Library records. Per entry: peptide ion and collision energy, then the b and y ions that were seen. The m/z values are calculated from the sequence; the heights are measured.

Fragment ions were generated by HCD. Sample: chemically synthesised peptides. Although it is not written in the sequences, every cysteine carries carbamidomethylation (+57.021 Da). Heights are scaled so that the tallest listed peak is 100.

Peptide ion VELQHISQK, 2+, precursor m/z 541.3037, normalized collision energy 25
[147.113, 22%] "y1"
[229.118, 99%] "b2"
[275.171, 7%] "y2"
[306.677, 2%] "y5²⁺"
[342.202, 18%] "b3"
[362.203, 48%] "y3"
[370.706, 4%] "y6²⁺"
[404.222, 1%] "b7²⁺"
[427.248, 100%] "y7²⁺"
[468.251, 2%] "b8²⁺"
[470.261, 9%] "b4"
[475.287, 22%] "y4"
[491.769, 57%] "y8²⁺"
[607.320, 17%] "b5"
[612.346, 46%] "y5"
[720.404, 22%] "b6"
[740.405, 27%] "y6"
[807.436, 7%] "b7"
[853.489, 56%] "y7"
[935.495, 10%] "b8"
[982.532, 9%] "y8"

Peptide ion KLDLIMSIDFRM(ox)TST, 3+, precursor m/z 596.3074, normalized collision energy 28
[104.052, 23%] "immonium M"
[120.066, 100%] "y1"
[207.098, 23%] "y2"
[357.213, 14%] "b3"
[401.231, 18%] "b7²⁺"
[470.297, 26%] "b4"
[583.381, 83%] "b5"
[611.282, 23%] "y5"
[666.871, 12%] "b11²⁺"
[714.422, 47%] "b6"
[758.350, 27%] "y6"
[790.912, 64%] "b13²⁺"
[801.454, 82%] "b7"
[834.428, 63%] "b14²⁺"
[873.377, 72%] "y7"
[1029.565, 18%] "b9"

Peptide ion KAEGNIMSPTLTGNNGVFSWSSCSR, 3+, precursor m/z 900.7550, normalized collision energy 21
[175.119, 9%] "y1"
[262.151, 10%] "y2"
[422.182, 9%] "y3"
[508.716, 6%] "y8²⁺"
[509.214, 30%] "y4"
[596.246, 49%] "y5"
[613.330, 17%] "b6"
[622.321, 8%] "b12²⁺"
[744.371, 28%] "b7"
[764.875, 12%] "b15²⁺"
[782.325, 27%] "y6"
[793.386, 30%] "b16²⁺"
[831.403, 24%] "b8"
[842.920, 28%] "b17²⁺"
[869.357, 42%] "y7"
[916.454, 12%] "b18²⁺"
[935.431, 15%] "y17²⁺"
[1016.425, 100%] "y8"
[1029.503, 9%] "b10"
[1142.587, 15%] "b11"
[1172.515, 15%] "y10"
[1243.635, 8%] "b12"
[1286.558, 7%] "y11"
[1286.581, 7%] "y24²⁺"
[1457.623, 7%] "y13"

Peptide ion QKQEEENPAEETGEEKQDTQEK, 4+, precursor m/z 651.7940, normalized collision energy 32
[147.113, 9%] "y1"
[276.155, 11%] "y2"
[322.156, 2%] "b5²⁺"
[385.219, 4%] "b3"
[386.677, 3%] "b6²⁺"
[404.214, 3%] "y3"
[438.725, 6%] "y7²⁺"
[443.699, 10%] "b7²⁺"
[492.225, 7%] "b8²⁺"
[503.246, 8%] "y8²⁺"
[505.262, 21%] "y4"
[514.262, 2%] "b4"
[527.744, 3%] "b9²⁺"
[573.595, 98%] "y15³⁺"
[596.278, 16%] "y10²⁺"
[620.289, 12%] "y5"
[646.802, 35%] "y11²⁺"
[711.323, 29%] "y12²⁺"
[748.347, 14%] "y6"
[772.347, 12%] "b6"
[775.844, 100%] "y13²⁺"
[811.363, 62%] "y14²⁺"
[859.889, 99%] "y15²⁺"
[876.442, 11%] "y7"
[886.390, 24%] "b7"
[916.911, 8%] "y16²⁺"
[1005.485, 10%] "y8"
[1134.527, 4%] "y9"
[1191.549, 10%] "y10"
[1292.596, 8%] "y11"

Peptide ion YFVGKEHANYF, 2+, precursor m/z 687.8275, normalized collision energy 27
[166.086, 20%] "y1"
[311.139, 100%] "b2"
[329.150, 22%] "y2"
[410.207, 12%] "b3"
[431.216, 2%] "b7²⁺"
[443.193, 4%] "y3"
[466.735, 5%] "b8²⁺"
[467.229, 3%] "b4"
[483.227, 2%] "y8²⁺"
[514.230, 2%] "y4"
[523.756, 64%] "b9²⁺"
[532.762, 35%] "y9²⁺"
[605.288, 46%] "b10²⁺"
[606.296, 24%] "y10²⁺"
[651.289, 15%] "y5"
[724.366, 6%] "b6"
[780.331, 5%] "y6"
[861.425, 13%] "b7"
[908.426, 7%] "y7"
[932.462, 16%] "b8"
[965.448, 66%] "y8"
[1046.505, 23%] "b9"
[1064.516, 73%] "y9"
[1209.569, 2%] "b10"
[1211.584, 6%] "y10"

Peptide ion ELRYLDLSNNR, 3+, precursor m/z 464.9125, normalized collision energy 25
[175.119, 3%] "y1"
[202.106, 1%] "y3²⁺"
[243.134, 1%] "b2"
[245.622, 7%] "y4²⁺"
[289.162, 6%] "y2"
[302.164, 8%] "y5²⁺"
[338.195, 1%] "b5²⁺"
[359.678, 1%] "y6²⁺"
[395.708, 3%] "b6²⁺"
[399.235, 1%] "b3"
[403.205, 36%] "y3"
[416.220, 1%] "y7²⁺"
[452.250, 1%] "b7²⁺"
[490.237, 100%] "y4"
[495.766, 1%] "b8²⁺"
[562.298, 4%] "b4"
[575.802, 8%] "y9²⁺"
[603.321, 23%] "y5"
[632.344, 2%] "y10²⁺"
[675.382, 4%] "b5"
[718.348, 19%] "y6"
[790.409, 38%] "b6"
[831.432, 1%] "y7"
[903.493, 5%] "b7"
[990.525, 1%] "b8"

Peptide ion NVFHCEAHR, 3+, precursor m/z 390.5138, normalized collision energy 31
[156.593, 6%] "y2²⁺"
[175.119, 39%] "y1"
[192.111, 8%] "y3²⁺"
[214.119, 6%] "b2"
[312.178, 23%] "y2"
[336.648, 8%] "y5²⁺"
[383.215, 27%] "y3"
[405.177, 86%] "y6²⁺"
[478.711, 23%] "y7²⁺"
[512.258, 26%] "y4"
[528.246, 1%] "y8²⁺"
[672.288, 100%] "y5"
[809.347, 9%] "y6"

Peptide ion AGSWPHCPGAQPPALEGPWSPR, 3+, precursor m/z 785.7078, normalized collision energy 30
[129.066, 1%] "b2"
[175.119, 1%] "y1"
[216.098, 1%] "b3"
[272.172, 4%] "y2"
[321.672, 1%] "y5²⁺"
[359.204, 3%] "y3"
[402.177, 1%] "b4"
[511.219, 1%] "b10²⁺"
[555.291, 12%] "y10²⁺"
[575.248, 3%] "b11²⁺"
[603.817, 100%] "y11²⁺"
[623.775, 1%] "b12²⁺"
[636.289, 3%] "b6"
[642.336, 8%] "y5"
[699.357, 26%] "y6"
[780.402, 1%] "y15²⁺"
[796.320, 11%] "b7"
[828.400, 17%] "y7"
[941.484, 10%] "y8"
[950.394, 3%] "b9"
[1012.521, 9%] "y9"
[1021.431, 13%] "b10"
[1109.574, 30%] "y10"
[1149.489, 32%] "b11"
[1206.627, 29%] "y11"

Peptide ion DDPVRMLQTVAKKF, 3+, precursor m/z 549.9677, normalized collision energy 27
[166.086, 100%] "y1"
[231.061, 34%] "b2"
[294.181, 37%] "y2"
[296.694, 8%] "y5²⁺"
[347.218, 13%] "y6²⁺"
[478.237, 12%] "b8²⁺"
[493.313, 16%] "y4"
[592.382, 16%] "y5"
[660.895, 10%] "y11²⁺"
[693.429, 22%] "y6"
[709.421, 94%] "y12²⁺"
[714.324, 7%] "b6"
[741.909, 12%] "b13²⁺"
[821.488, 9%] "y7"
[827.408, 16%] "b7"

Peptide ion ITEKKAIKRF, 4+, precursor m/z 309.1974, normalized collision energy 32
[166.086, 3%] "y1"
[282.187, 6%] "y4²⁺"
[317.705, 6%] "y5²⁺"
[322.187, 16%] "y2"
[374.233, 20%] "y9³⁺"
[381.753, 17%] "y6²⁺"
[445.800, 28%] "y7²⁺"
[450.282, 70%] "y3"
[510.322, 12%] "y8²⁺"
[563.366, 43%] "y4"
[634.404, 100%] "y5"
[762.498, 60%] "y6"